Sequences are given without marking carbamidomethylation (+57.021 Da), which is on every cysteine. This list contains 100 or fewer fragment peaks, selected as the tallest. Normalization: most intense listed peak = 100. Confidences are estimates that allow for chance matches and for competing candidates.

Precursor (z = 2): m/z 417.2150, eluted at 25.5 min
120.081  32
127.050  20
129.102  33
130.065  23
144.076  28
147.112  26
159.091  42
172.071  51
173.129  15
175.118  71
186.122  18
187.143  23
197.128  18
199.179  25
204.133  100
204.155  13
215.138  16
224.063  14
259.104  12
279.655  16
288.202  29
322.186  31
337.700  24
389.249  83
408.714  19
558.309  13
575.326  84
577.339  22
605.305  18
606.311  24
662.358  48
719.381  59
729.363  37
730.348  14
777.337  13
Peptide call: NGSWTLR
Conf.: secure, 99%
Mods: none
Calculated monoisotopic mass: 832.4192 Da
Matched intensity: 52%
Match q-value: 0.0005
Order taken from the database: none
Peak labels: {"y1": 175.118, "y2": 288.202, "y3": 389.249, "y4": 575.326, "y5": 662.358, "y6": 719.381, "b2": 172.071, "b3": 259.104, "y4-NH3^2": 279.655, "a2": 144.076, "TL-CO internal": 187.143, "TL-H2O internal": 197.128, "TL internal": 215.138, "W immonium": 159.091}

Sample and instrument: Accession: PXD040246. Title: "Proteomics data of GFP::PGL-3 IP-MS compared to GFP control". Taxonomy: Caenorhabditis elegans. Conditions of this sample: material: embryos; treatment: heat stress (26 °C); extract: GFP-Trap immunoprecipitation. Protease: trypsin. Instrument and fragmentation method: Orbitrap Exploris 480, HCD.